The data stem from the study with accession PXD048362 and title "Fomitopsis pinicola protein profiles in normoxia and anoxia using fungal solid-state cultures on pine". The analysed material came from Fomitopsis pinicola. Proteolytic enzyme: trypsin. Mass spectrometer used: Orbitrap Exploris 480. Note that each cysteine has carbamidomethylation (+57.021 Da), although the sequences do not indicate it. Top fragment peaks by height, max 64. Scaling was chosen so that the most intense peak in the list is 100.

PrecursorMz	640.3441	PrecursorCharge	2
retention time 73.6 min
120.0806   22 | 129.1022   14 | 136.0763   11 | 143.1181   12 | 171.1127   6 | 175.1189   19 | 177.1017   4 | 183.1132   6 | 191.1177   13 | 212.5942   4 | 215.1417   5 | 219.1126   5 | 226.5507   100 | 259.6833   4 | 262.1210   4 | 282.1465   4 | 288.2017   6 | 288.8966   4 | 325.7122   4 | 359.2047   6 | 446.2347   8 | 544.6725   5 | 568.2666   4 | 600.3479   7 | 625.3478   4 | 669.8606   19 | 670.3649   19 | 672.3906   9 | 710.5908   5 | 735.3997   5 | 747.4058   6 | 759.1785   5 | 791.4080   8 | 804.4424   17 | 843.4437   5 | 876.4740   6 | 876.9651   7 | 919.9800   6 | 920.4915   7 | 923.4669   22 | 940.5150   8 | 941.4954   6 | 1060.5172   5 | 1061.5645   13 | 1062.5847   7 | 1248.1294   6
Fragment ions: y1 +R at 175.1189, y3 +PS at 359.2047, y5 +LQ at 600.3479, y6 +F at 747.4058, y7 +G at 804.4424, y10 +GSL at 1061.5645, b2 +AF at 219.1126, a2 at 191.1177, imm(F) at 120.0806
Candidate peptides:
1. AFGSLGFLQPSR (99%)
Mods: none; Mass error: +1.2 ppm; Backbone bonds with an ion: 6 of 11; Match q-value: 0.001; From protein: E3 ubiquitin-protein ligase (FOMPIDRAFT_1124145, S8E3C4); Precursor neutral mass: 1278.674 Da; Order taken from the database: A1-F2, G3-L5, L8-Q9, P10-S11